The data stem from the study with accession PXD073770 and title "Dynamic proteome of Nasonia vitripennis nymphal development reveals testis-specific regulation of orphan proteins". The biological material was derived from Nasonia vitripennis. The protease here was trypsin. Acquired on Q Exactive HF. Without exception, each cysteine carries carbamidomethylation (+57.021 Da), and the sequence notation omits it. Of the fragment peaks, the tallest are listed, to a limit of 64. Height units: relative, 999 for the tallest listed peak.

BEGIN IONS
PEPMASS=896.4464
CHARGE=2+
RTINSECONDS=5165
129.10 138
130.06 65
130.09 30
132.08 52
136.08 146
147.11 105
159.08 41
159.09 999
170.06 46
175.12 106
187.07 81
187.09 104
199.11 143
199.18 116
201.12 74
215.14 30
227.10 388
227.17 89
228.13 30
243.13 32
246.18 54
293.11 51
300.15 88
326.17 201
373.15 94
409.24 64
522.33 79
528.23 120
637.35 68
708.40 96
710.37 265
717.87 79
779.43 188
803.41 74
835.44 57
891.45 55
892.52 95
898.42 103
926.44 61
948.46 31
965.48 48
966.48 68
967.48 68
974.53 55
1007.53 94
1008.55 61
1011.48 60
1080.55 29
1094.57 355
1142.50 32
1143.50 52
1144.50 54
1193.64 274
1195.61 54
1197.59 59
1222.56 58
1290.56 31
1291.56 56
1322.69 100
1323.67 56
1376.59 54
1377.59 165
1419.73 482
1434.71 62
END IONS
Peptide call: DAWPEVSDIAADLYVK [0.99]
Molecular formula: C82H122N18O27; Precursor error: +3.1 ppm; Intensity explained: 68%; Bond coverage: 14 of 15
Interpreted peaks: 147.11 (y1), 246.18 (y2), 409.24 (y3), 522.33 (y4), 637.35 (y5), 708.40 (y6), 779.43 (y7), 892.52 (y8), 1007.53 (y9), 1094.57 (y10), 1193.64 (y11), 1322.69 (y12), 1419.73 (y13), 710.37 (y13²⁺), 803.41 (y14²⁺), 187.07 (b2), 373.15 (b3), 129.10 (y1-H2O), 130.09 (y1-NH3), 159.08 (a2), 199.11 (internal PE-CO), 227.10 (internal PE), 300.15 (internal DIA), 326.17 (internal PEV), 528.23 (internal PEVSD), 136.08 (imm(Y)), 159.09 (imm(W))